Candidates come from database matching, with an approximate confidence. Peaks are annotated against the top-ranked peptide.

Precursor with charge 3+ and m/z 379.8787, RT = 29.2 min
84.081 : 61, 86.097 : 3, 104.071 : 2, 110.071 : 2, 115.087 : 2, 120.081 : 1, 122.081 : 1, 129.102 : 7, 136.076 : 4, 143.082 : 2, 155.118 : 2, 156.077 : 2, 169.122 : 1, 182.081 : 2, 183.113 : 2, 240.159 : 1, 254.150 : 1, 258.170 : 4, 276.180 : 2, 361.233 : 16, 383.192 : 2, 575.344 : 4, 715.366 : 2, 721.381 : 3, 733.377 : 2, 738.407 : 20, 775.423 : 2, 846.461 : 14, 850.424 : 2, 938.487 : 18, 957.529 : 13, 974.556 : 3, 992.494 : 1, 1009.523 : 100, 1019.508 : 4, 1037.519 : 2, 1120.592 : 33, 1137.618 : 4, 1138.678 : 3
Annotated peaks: 182.081 is y1; 738.407 is y5; 938.487 is y7; 1009.523 is y8; 721.381 is y5-NH3; 850.424 is y6-NH3; 992.494 is y8-NH3; 183.113 is b2-NH3; 254.150 is b3-NH3; 383.192 is b4-NH3; 1137.618 is parent; 115.087 is int AA-CO; 143.082 is int AA; 84.081 is immonium K-NH3; 86.097 is immonium L/I; 136.076 is immonium Y
Call: KAAEMRRIY (firm, 99%)
Precursor mass error: +1.6 ppm
Cleavages seen: 4 of 8
Protein: Biogenesis of lysosome-related organelles complex 1 subunit 4 (BLOC1S4, Q9NUP1)
Position in protein: 124-132
Protein's organism: Homo sapiens
Precursor neutral mass: 1136.614 Da
Order taken from the database: A3-E4, M5-I8

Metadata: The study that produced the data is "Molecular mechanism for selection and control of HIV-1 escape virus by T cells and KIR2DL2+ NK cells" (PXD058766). The study covers Homo sapiens and Human immunodeficiency virus 1. Conditions of this sample: strain: CD4.221-C*12:02; material: B lymphoblastoid cells; treatment: HIV-1 NL4-3 PolV472A infection; genotype: virus Pol V472A mutant; time: 3 days post infection; extract: HLA class I peptides (W6/32 immunoprecipitation); fraction: odd fraction pool. Enzyme field: none; sample not digested. Measurements were performed with Q Exactive HF as the instrument.